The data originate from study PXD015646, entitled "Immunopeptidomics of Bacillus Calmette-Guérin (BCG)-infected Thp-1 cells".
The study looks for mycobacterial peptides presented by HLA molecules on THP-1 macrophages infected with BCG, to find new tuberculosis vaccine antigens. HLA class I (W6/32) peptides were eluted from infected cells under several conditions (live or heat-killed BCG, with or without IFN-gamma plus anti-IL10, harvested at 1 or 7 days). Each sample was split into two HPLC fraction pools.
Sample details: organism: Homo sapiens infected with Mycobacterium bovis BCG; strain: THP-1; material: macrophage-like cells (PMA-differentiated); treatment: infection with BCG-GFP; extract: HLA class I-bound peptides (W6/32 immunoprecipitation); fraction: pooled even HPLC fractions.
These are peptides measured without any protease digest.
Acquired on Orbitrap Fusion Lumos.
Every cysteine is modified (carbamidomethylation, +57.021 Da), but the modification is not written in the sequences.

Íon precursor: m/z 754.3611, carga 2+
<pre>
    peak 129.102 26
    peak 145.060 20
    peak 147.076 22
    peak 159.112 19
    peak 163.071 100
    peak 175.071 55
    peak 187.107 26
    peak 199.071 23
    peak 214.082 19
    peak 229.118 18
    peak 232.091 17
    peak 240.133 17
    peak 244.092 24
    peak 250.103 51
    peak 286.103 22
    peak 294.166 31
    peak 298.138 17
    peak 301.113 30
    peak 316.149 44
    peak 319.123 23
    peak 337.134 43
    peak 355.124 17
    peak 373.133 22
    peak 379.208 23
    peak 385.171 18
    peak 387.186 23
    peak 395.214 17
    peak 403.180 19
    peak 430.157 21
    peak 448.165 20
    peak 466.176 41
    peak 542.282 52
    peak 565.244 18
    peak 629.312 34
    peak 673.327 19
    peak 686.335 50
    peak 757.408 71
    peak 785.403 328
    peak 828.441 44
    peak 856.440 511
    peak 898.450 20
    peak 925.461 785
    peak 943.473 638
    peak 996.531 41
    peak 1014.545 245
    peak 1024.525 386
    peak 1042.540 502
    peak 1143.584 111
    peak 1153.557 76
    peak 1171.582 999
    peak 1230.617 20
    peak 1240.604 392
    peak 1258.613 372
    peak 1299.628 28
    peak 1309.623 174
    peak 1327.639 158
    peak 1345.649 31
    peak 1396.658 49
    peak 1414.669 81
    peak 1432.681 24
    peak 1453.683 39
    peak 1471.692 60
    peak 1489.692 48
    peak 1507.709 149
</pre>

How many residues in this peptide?
Its length is 15 residues.

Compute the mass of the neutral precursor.
1506.708 Da = 2 × (m/z − 1.00728).

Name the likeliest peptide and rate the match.
RHTFSGVASVESSSG
Conf.: 99%
Competing matches: none

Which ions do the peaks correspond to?
163.071: y2 | 250.103: y3 | 337.134: y4 | 466.176: y5 | 565.244: y6 | 294.166: b2 | 395.214: b3 | 542.282: b4 | 629.312: b5 | 686.335: b6 | 785.403: b7 | 856.440: b8 | 943.473: b9 | 1042.540: b10 | 1171.582: b11 | 1258.613: b12 | 1345.649: b13 | 673.327: b13(2+) | 1432.681: b14 | 145.060: y2-18 | 232.091: y3-18 | 319.123: y4-18 | 448.165: y5-18 | 925.461: b9-18 | 1024.525: b10-18 | 1240.604: b12-18 | 1327.639: b13-18 | 1414.669: b14-18 | 757.408: a7 | 828.441: a8 | 1014.545: a10 | 1143.584: a11 | 1230.617: a12 | 1507.709: precursor | 147.076: int. SS-28 | 159.112: int. SV-28 | 175.071: int. SS | 187.107: int. SV | 229.118: int. VE | 298.138: int. SVE-18 | 316.149: int. SVE | 387.186: int. ASVE | 403.180: int. SVES

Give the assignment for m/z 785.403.
That's b7 at m/z 785.403, in other words the first 7 residues (RHTFSGV), charge 1+.

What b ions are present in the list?
b2, b3, b4, b5, b6, b7, b8, b9, b10, b11, b12, b13 and b14.

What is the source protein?
Alpha-2-HS-glycoprotein (AHSG, P12763, Bos taurus), residues 312 to 326.